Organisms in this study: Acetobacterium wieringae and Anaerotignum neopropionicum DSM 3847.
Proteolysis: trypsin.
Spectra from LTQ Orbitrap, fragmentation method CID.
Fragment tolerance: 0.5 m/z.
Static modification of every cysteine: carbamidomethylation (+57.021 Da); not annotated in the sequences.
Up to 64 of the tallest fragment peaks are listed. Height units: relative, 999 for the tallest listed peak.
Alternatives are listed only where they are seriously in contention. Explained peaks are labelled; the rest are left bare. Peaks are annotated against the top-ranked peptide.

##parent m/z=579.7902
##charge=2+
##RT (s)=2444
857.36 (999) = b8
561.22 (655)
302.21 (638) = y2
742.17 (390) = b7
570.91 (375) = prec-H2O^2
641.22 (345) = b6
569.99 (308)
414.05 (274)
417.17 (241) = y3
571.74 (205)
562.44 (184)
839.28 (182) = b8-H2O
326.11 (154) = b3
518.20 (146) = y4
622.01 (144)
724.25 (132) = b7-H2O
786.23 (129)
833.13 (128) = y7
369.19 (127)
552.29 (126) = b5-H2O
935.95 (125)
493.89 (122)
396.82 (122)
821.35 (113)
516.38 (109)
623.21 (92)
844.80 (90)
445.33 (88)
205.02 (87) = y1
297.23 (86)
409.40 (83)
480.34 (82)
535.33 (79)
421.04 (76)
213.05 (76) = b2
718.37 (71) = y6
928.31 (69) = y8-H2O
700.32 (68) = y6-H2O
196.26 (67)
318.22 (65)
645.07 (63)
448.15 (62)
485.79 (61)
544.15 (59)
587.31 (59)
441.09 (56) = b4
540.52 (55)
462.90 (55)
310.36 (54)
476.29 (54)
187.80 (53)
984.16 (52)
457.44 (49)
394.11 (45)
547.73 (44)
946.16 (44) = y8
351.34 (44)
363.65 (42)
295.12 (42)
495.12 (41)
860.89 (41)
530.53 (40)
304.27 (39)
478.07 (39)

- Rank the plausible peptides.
  - VILDEATDPW: 99%

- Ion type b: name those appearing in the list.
  b2, b3, b4, b6, b7 and b8.

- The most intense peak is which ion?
  At m/z 857.36 the ion is b8, which denotes the first 8 residues (VILDEATD), charge 1+.

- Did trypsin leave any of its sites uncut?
  There are none.

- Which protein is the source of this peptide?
  Modulator of FtsH protease HflK (hflK, A0A1F2PEB1, Acetobacterium wieringae), residues 143 to 152 (shared; other genes: 1).